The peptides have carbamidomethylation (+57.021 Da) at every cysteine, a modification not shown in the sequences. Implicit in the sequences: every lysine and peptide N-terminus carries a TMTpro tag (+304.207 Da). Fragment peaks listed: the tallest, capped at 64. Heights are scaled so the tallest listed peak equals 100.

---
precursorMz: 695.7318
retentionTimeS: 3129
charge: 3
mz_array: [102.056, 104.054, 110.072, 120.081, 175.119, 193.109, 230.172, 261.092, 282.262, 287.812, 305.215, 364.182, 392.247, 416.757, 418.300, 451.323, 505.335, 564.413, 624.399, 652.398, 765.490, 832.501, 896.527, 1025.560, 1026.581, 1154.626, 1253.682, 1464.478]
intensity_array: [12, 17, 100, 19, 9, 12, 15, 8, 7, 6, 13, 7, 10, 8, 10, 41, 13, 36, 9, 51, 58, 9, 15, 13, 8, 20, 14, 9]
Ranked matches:
1. SLFLMEEVHMIK [0.99]
Modifications: only the fixed ones
Error: +3.7 ppm
Protein match: ATP-binding cassette sub-family C member 5 (Abcc5, Q9R1X5)
Protein positions: 469-480
Taxon: Mus musculus
Order not fixed by the main ion series: H9-M10
Fragment assignments:
m/z 110.072: H immonium
m/z 765.490: b(4)
m/z 652.398: b(3)
m/z 451.323: y(1)
m/z 564.413: y(2)
m/z 1154.626: b(7)
m/z 120.081: F immonium
m/z 104.054: M immonium
m/z 896.527: b(5)
m/z 1253.682: b(8)
m/z 1025.560: b(6)
m/z 505.335: b(2)
m/z 305.215: intact tag
m/z 102.056: E immonium
m/z 392.247: b(1)
m/z 832.501: y(4)
m/z 624.399: a(3)
m/z 416.757: y(4)^2
m/z 261.092: int(ME)

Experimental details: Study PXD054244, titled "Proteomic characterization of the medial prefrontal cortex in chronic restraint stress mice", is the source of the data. The sample was sourced from Mus musculus. The peptides result from digestion with trypsin. MS/MS acquired on Orbitrap Fusion Lumos.